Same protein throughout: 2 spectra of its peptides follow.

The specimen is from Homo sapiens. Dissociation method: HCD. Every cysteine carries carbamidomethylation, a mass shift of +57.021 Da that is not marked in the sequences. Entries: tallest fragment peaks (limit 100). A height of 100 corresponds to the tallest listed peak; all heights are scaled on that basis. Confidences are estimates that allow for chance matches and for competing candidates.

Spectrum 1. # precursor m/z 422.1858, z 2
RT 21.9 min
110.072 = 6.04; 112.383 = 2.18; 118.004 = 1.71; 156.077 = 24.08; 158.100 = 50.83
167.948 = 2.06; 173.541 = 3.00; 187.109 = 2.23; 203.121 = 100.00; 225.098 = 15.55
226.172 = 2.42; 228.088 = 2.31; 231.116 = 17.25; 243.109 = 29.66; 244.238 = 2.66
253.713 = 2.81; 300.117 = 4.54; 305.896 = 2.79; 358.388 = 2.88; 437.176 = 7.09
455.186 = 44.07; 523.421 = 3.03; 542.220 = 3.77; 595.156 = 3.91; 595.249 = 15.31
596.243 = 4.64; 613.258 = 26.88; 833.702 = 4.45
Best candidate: MVASPDSH, probability 99%
Interpreted peaks: 203.121 a2, 455.186 y4, 243.109 y2, 613.258 y6, 156.077 y1, 231.116 b2, 225.098 y2-H2O, 595.249 y6-H2O, 437.176 y4-H2O, 110.072 Imm-H, 300.117 internal-SPD, 542.220 y5

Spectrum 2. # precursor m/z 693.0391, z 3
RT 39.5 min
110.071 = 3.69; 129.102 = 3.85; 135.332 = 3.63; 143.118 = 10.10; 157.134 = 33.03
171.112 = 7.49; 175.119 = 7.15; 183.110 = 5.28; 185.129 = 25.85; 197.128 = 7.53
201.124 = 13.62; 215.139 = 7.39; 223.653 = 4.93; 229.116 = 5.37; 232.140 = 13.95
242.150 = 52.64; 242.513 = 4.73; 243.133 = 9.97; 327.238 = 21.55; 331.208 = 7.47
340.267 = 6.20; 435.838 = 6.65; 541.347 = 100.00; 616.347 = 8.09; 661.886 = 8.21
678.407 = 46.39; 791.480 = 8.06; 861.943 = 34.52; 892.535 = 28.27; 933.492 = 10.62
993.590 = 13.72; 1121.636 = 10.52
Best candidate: LAGLGDTEAQQTTLHPLVGR, probability 99%
Interpreted peaks: 541.347 y5, 242.150 b3, 678.407 y6, 861.943 y16 2+, 157.134 a2, 892.535 y8, 185.129 b2, 232.140 y2, 993.590 y9, 1121.636 y10, 143.118 internal-GL-CO, 616.347 y11-H2O 2+, 791.480 y7, 197.128 internal-TL-H2O, 171.112 internal-GL, 331.208 y3, 215.139 internal-TL, 175.119 y1, 110.071 Imm-H

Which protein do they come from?
Alpha-sarcoglycan (SGCA, Q16586).

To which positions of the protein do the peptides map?
LAGLGDTEAQQTTLHPLVGR (15-34), MVASPDSH (212-219).

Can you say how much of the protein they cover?
Coverage by residue: 28 of 387 (7%).